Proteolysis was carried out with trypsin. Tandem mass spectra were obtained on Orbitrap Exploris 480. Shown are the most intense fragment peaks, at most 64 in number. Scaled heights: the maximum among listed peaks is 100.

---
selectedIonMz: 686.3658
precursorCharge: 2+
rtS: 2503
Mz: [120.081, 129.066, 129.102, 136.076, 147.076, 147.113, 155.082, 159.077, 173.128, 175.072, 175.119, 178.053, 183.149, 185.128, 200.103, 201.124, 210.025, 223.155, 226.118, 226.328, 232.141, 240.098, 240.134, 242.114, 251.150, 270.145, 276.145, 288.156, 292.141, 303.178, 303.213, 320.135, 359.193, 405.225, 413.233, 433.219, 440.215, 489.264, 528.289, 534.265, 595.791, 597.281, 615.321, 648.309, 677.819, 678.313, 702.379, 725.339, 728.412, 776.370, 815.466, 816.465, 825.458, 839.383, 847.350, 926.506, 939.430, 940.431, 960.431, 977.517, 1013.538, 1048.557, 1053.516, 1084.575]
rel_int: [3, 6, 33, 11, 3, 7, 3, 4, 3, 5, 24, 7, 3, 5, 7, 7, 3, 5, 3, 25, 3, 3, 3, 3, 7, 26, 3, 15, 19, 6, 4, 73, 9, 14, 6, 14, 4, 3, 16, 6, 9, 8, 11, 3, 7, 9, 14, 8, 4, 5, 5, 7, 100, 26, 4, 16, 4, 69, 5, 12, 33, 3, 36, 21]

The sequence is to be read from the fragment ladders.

Precursor at m/z 686.3658 and 2+, hence neutral mass 1370.717 Da.

The y-ion series, read from the C-terminus, with a start of 19.018 (water plus a proton):
y1 175.119: +156.101 = R
y2 232.141: +57.022 = G
y3 303.178: +71.037 = A
y5 528.289: +225.111 = a gap consistent with P + Q
y6 615.321: +87.032 = S
y7 728.412: +113.091 = L/I
y8 825.458: +97.046 = P
y9 926.506: +101.048 = T
y10 1013.538: +87.032 = S
y11 1084.575: +71.037 = A
Remainder from the last y ion to MH+: 287.15 = a gap consistent with M + R

Stepping through the b ions from the N-terminus, beginning from a proton (1.007):
b2 175.072: +174.065 = a gap consistent with S + S
b3 288.156: +113.084 = L/I
b4 359.193: +71.037 = A

Result: [gap 174.065]LASTPLS[gap 225.111]AGR, incomplete where a mass is shown. Each L may be isoleucine.

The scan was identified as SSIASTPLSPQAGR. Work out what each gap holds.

Gap 174.065 -> SS (174.064)
Gap 225.111 -> PQ (225.111)
The whole peptide comes to 1370.715 Da, against 1370.717 measured.

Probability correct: 0.99
Assigned peaks: 147.076 a2; 175.072 b2; 175.119 y1; 232.141 y2; 270.145 b3-H2O; 288.156 b3; 303.178 y3; 359.193 b4; 413.233 y8²⁺; 528.289 y5; 615.321 y6; 728.412 y7; 825.458 y8; 926.506 y9; 1013.538 y10; 1084.575 y11